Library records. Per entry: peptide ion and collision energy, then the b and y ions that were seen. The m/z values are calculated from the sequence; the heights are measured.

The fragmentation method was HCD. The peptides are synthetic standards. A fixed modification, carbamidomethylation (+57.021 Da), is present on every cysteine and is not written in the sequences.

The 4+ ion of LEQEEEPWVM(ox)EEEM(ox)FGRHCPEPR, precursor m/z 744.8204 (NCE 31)
175.119  36 (y1)
243.134  59 (b2)
272.172  100 (y2)
371.193  25 (b3)
498.267  20 (y4)
500.235  6 (b4)
504.743  13 (y8 2+)
578.277  6 (y9 2+)
612.920  11 (y14 3+)
629.278  10 (b5)
651.795  16 (y10 2+)
707.969  7 (y16 3+)
740.320  66 (y17 3+)
758.320  16 (b6)
780.838  33 (y12 2+)
795.357  17 (y6)
845.359  51 (y13 2+)
855.373  48 (b7)
918.877  63 (y14 2+)
951.458  14 (y7)
968.411  42 (y15 2+)
1041.452  12 (b8)
1061.451  16 (y16 2+)
1109.977  35 (y17 2+)

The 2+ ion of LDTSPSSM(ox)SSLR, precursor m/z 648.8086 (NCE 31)
175.119  22 (y1)
229.118  26 (b2)
330.166  19 (b3)
417.198  6 (b4)
440.713  86 (y8 2+)
484.229  18 (y9 2+)
783.367  15 (y7)
880.419  100 (y8)
967.451  22 (y9)
1068.499  13 (y10)

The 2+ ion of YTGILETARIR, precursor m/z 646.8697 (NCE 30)
175.119  100 (y1)
265.118  32 (b2)
288.203  25 (y2)
308.698  16 (y5 2+)
322.140  32 (b3)
373.219  9 (y6 2+)
429.761  20 (y7 2+)
435.224  22 (b4)
444.304  6 (y3)
486.303  10 (y8 2+)
514.814  57 (y9 2+)
565.338  47 (y10 2+)
616.389  34 (y5)
745.432  36 (y6)
858.516  44 (y7)
1028.621  25 (y9)
1118.620  32 (b10)

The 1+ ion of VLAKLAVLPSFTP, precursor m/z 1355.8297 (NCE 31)
213.160  13 (b2)
284.197  67 (b3)
412.292  40 (b4)
525.376  84 (b5)
596.413  100 (b6)
695.481  90 (b7)
808.565  69 (b8)

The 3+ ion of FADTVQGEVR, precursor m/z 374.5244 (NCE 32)
175.119  73 (y1)
219.113  35 (b2)
230.629  9 (y4 2+)
274.187  72 (y2)
334.140  12 (b3)
403.230  12 (y3)
460.251  100 (y4)
588.310  31 (y5)

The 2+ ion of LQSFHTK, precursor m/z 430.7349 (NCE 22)
147.113  8 (y1)
242.150  42 (b2)
248.160  6 (y2)
329.182  4 (b3)
374.193  12 (y6 2+)
385.219  5 (y3)
532.288  7 (y4)
613.309  4 (b5)
619.320  100 (y5)
747.378  19 (y6)

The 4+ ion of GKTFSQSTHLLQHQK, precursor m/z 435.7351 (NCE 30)
147.113  37 (y1)
186.124  60 (b2)
206.619  6 (y3 2+)
275.171  19 (y2)
287.171  11 (b3)
301.843  5 (y7 3+)
364.537  4 (y9 3+)
383.732  8 (y6 2+)
407.223  14 (y10 3+)
412.230  33 (y3)
434.240  22 (b4)
436.234  100 (y11 3+)
452.262  42 (y7 2+)
485.256  11 (y12 3+)
487.738  6 (b9 2+)
502.785  18 (y8 2+)
521.272  13 (b5)
540.289  21 (y4)
544.280  8 (b10 2+)
546.301  90 (y9 2+)
610.331  15 (y10 2+)
649.330  7 (b6)
653.373  33 (y5)
653.847  92 (y11 2+)
727.381  17 (y12 2+)
766.457  26 (y6)
903.516  8 (y7)
1091.596  8 (y9)

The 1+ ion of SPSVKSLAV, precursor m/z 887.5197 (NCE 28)
185.092  8 (b2)
272.124  17 (b3)
371.193  34 (b4)
499.287  38 (b5)
517.334  38 (y5)
586.320  48 (b6)
616.403  15 (y6)
699.404  83 (b7)
703.435  10 (y7)
770.441  100 (b8)

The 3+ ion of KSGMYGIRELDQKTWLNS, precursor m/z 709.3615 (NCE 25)
216.134  8 (b2)
220.093  25 (y2)
333.177  8 (y3)
404.196  5 (b4)
447.237  3 (b8 2+)
511.758  3 (b9 2+)
519.256  5 (y4)
567.260  3 (b5)
568.300  5 (b10 2+)
617.309  6 (y10 2+)
620.304  3 (y5)
625.814  39 (b11 2+)
689.843  10 (b12 2+)
695.360  4 (y11 2+)
753.890  13 (b13 2+)
780.412  10 (y13 2+)
804.414  14 (b14 2+)
861.944  15 (y14 2+)
876.457  17 (y7)
897.454  17 (b15 2+)
927.464  5 (y15 2+)
953.996  28 (b16 2+)
955.975  36 (y16 2+)
991.484  8 (y8)
999.491  100 (y17 2+)
1233.611  2 (y10)
1378.678  2 (b12)

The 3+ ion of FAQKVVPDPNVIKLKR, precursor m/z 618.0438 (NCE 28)
175.119  25 (y1)
219.113  5 (b2)
303.214  2 (y2)
329.242  4 (y5 2+)
347.171  9 (b3)
378.776  2 (y6 2+)
416.298  5 (y3)
435.798  3 (y7 2+)
475.266  4 (b4)
484.324  100 (y8 2+)
491.771  3 (b9 2+)
544.393  10 (y4)
548.793  7 (b10 2+)
574.335  12 (b5)
590.364  34 (y10 2+)
598.327  5 (b11 2+)
639.898  21 (y11 2+)
657.477  16 (y5)
673.403  18 (b6)
689.432  8 (y12 2+)
753.480  13 (y13 2+)
756.545  4 (y6)
870.588  3 (y7)
885.483  17 (b8)
967.641  5 (y8)
1096.579  3 (b10)
1179.721  5 (y10)

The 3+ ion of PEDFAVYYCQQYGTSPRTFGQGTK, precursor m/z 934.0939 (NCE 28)
147.113  4 (y1)
227.103  29 (b2)
305.182  6 (y3)
342.130  74 (b3)
489.198  23 (b4)
490.262  3 (y5)
496.270  3 (y9 2+)
539.786  2 (y10 2+)
560.235  47 (b5)
618.820  9 (y12 2+)
659.304  26 (b6)
700.352  8 (y13 2+)
764.381  7 (y14 2+)
822.367  11 (b7)
828.410  10 (y15 2+)
908.426  36 (y16 2+)
985.430  4 (b8)
989.957  64 (y17 2+)
991.532  13 (y9)
1071.489  100 (y18 2+)
1078.564  8 (y10)
1121.023  47 (y19 2+)
1156.542  38 (y20 2+)
1179.612  4 (y11)
1230.076  15 (y21 2+)
1236.633  14 (y12)
1287.589  26 (y22 2+)
1352.111  11 (y23 2+)
1399.696  11 (y13)
1527.755  4 (y14)
1655.814  3 (y15)

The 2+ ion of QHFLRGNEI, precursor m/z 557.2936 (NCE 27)
132.102  9 (y1)
266.125  13 (b2)
413.193  5 (b3)
491.746  28 (b8 2+)
493.264  31 (y8 2+)
588.310  19 (y5)
701.394  33 (y6)
848.462  100 (y7)
985.521  3 (y8)